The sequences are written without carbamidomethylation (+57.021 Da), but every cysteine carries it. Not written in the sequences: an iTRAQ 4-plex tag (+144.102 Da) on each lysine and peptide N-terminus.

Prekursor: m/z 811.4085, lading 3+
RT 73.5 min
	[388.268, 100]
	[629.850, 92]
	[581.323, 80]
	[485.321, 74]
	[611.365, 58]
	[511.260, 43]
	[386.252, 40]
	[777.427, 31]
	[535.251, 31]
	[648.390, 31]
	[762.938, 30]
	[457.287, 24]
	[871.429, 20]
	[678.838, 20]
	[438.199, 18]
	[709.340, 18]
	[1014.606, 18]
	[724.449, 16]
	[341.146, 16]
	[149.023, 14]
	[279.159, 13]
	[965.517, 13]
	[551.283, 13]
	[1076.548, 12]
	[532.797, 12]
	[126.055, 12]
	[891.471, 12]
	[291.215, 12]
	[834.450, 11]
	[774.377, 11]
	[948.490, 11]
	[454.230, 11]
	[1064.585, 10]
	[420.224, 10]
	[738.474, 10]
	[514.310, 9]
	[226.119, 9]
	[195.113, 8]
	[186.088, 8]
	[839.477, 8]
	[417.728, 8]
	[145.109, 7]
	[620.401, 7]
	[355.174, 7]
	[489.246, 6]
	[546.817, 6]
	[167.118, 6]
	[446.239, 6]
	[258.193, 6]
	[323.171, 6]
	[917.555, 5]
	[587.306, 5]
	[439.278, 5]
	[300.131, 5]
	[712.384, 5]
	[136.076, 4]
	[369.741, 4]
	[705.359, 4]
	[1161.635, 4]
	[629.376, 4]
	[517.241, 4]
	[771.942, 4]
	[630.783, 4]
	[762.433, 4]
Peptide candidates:
#1 LQVYEGGGQPPPQDLPGS[+79.9663]PK	near certain
Modified residues: phosphorylation on S18
Chemical formula: C100[13C]6H167N26[15N]2O35P
Theoretical neutral mass: 2431.2028 Da
Precursor mass error: +0.3 ppm
Cleavages seen: 12 of 19
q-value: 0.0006
From protein: Kinesin-like protein KIF18B (KIF18B, Q86Y91)
Explained peaks: y2+ = 388.268, y11-H3PO4++ = 629.850, y10-H3PO4++ = 581.323, b3+ = 485.321, y5-H3PO4+ = 611.365, b2+ = 386.252, b5+ = 777.427, internal-PPPQD = 535.251, b4+ = 648.390, y3-H3PO4+ = 457.287, y11++ = 678.838, internal-PPQD = 438.199, y5+ = 709.340, y6-H3PO4+ = 724.449, internal-PQD = 341.146, internal-PPQDL = 551.283, b9+ = 1076.548, y9-H3PO4++ = 532.797, b7+ = 891.471, y1+ = 291.215, b6+ = 834.450, b8+ = 948.490, internal-PQDL = 454.230, y9-H3PO4+ = 1064.585, internal-QPPP = 420.224, y4-H3PO4+ = 514.310, internal-QP = 226.119, internal-PP = 195.113, internal-GQ = 186.088, y7-H3PO4+ = 839.477, tag ion = 145.109, y5++ = 355.174, internal-PP-CO = 167.118, b1+ = 258.193, internal-QPP = 323.171, internal-GGGQ = 300.131, Imm-Y = 136.076, y10-H3PO4+ = 1161.635

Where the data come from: Material from Homo sapiens was analysed. Conditions of this sample: strain: HCT116; material: cells; extract: IMAC phosphopeptide enrichment; itraq mix: metastatic clone (116, 117) and non-metastatic parent clone (114, 115). Proteins were proteolysed with trypsin. Tandem mass spectra were obtained on LTQ Orbitrap Velos.